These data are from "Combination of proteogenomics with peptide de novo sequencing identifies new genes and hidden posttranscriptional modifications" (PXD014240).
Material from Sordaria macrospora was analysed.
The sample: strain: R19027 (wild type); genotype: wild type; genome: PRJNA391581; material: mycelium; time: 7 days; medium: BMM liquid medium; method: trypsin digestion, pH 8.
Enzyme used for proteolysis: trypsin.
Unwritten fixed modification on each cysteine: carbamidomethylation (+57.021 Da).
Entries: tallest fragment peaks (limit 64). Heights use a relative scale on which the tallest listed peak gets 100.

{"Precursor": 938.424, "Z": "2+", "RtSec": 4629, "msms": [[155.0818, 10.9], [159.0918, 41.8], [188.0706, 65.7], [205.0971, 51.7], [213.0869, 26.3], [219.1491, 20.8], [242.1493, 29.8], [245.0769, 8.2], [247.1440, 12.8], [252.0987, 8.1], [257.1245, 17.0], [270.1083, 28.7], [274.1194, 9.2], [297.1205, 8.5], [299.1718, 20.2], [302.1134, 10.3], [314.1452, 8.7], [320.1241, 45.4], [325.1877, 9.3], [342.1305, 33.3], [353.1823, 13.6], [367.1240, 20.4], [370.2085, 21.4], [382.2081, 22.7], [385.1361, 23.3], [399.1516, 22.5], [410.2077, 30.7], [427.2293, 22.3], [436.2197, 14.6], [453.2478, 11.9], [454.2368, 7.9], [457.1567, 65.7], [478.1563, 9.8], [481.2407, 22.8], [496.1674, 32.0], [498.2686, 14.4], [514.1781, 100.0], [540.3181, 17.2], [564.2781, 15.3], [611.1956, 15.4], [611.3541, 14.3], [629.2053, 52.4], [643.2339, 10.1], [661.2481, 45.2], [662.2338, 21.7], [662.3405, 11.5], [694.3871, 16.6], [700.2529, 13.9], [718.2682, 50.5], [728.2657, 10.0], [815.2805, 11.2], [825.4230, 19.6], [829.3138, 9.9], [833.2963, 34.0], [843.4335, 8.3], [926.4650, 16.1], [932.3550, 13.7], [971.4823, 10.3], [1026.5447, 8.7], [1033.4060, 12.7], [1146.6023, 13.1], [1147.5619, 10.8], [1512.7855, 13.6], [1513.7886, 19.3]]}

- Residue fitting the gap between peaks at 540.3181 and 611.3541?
  Gap: 71.0360 | Match: alanine (A) | Residue mass: 71.0371

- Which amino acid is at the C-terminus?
  Tryptophan (W).

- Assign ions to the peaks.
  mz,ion
205.0971,y1 +W
320.1241,y2 +D
661.2481,y5 +PDE
718.2682,y6 +G
833.2963,y7 +D
932.3550,y8 +V
1033.4060,y9 +T
242.1493,b2 +IQ
370.2085,b3 +Q
427.2293,b4 +G
540.3181,b5 +L
611.3541,b6 +A
843.4335,b8 +TM
302.1134,y2-H2O
643.2339,y5-H2O
700.2529,y6-H2O
815.2805,y7-H2O
353.1823,b3-NH3
410.2077,b4-NH3
694.3871,b7-H2O
825.4230,b8-H2O
926.4650,b9-H2O
1026.5447,b10-NH3
270.1083,int DGP
299.1718,int QGL
314.1452,int QQG
342.1305,int PDE
385.1361,int DGPD
399.1516,int GPDE
457.1567,int PDED
159.0918,W immonium

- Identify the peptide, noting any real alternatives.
  IQQGLATMTVDGPDEDW (prob. 0.99)

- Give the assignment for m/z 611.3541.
  At m/z 611.3541: b6, corresponding to the first 6 residues (IQQGLA), charge 1+.

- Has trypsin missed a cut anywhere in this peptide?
  Zero missed sites.

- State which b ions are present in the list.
  b2, b3, b4, b5, b6 and b8.